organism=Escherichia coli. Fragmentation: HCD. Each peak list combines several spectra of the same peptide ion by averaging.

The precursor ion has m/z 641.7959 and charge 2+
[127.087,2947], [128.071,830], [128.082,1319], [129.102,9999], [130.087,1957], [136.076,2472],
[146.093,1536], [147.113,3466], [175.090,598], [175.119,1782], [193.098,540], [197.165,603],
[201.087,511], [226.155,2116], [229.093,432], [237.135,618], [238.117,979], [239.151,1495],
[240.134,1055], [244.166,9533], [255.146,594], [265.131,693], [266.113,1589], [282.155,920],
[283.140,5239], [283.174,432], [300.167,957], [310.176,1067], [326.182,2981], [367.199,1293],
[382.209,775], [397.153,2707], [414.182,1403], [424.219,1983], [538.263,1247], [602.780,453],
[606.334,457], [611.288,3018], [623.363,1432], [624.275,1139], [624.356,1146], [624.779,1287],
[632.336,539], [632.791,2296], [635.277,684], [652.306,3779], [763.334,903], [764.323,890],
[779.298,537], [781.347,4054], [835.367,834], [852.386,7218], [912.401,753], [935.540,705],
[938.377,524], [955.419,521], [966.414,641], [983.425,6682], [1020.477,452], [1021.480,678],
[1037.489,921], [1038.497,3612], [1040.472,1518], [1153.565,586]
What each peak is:
| m/z | ion |
|---|---|
| 147.113 | y1 +K |
| 310.176 | y2 +Y |
| 367.199 | y3 +G |
| 424.219 | y4 +G |
| 538.263 | y5 +N |
| 652.306 | y6 +N |
| 781.347 | y7 +E |
| 852.386 | y8 +A |
| 983.425 | y9 +M |
| 300.167 | b2 +QK(carb) |
| 129.102 | y1-H2O |
| 130.087 | y1-NH3 |
| 635.277 | y6-NH3 |
| 763.334 | y7-H2O |
| 764.323 | y7-NH3 |
| 835.367 | y8-NH3 |
| 282.155 | b2-H2O |
| 283.140 | b2-NH3 |
| 414.182 | b3-NH3 |
| 632.791 | prec-H2O++ |
| 201.087 | int. AE |
| 229.093 | int. NN |
| 136.076 | immonium Y |
Peptide: QK(carb)MAENNGGYK
Probability: 99%
Modified residues: carbamylation on K2; Calculated monoisotopic mass: 1281.5772 Da; Intensity explained: 52%; Backbone bonds with an ion: 9 of 10; Order not fixed by the main ion series: Q1-K2